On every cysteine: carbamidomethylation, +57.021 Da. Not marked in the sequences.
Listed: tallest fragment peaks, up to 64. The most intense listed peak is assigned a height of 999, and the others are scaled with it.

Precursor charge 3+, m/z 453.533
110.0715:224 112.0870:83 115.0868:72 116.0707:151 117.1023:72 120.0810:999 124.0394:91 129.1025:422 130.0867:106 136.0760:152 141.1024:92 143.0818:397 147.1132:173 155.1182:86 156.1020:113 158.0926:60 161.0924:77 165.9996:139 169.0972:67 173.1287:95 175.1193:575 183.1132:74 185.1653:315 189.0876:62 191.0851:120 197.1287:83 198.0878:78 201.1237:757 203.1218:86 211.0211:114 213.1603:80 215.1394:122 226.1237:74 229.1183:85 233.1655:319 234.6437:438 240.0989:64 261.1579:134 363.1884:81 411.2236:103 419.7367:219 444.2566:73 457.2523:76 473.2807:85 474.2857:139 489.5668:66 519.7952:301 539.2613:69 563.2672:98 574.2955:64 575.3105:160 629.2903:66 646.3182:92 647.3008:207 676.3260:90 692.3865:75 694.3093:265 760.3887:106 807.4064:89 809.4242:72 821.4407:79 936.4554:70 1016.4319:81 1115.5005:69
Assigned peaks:
175.1193,y1
692.3865,y6
807.4064,y7
936.4554,y8
158.0926,y1-NH3
457.2523,y4-NH3
191.0851,a2
112.0870,immonium R-NH3
120.0810,immonium F
Leading candidate: SMGM[+15.9949]EDAFNKGR, 0.60; SM[+15.9949]GMEDAFNKGR, 0.25
From protein: Plasminogen activator inhibitor 2 (SERPINB2, P05120)
Protein positions: 326-337
Observed mass: 1357.577 Da

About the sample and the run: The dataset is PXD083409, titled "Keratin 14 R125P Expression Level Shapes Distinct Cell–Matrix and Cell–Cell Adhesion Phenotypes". The sample derives from Homo sapiens. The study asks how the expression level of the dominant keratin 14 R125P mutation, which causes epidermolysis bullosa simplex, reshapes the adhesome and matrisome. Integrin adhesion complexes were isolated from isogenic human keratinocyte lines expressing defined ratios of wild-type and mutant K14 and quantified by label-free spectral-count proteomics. Experimental condition: material: integrin adhesion complexes from keratinocytes; time: 72 h culture; extract: DTBP-crosslinked integrin adhesion complex isolation, in-gel trypsin digestion. Proteolysis was carried out with trypsin. The instrument was Q Exactive HF.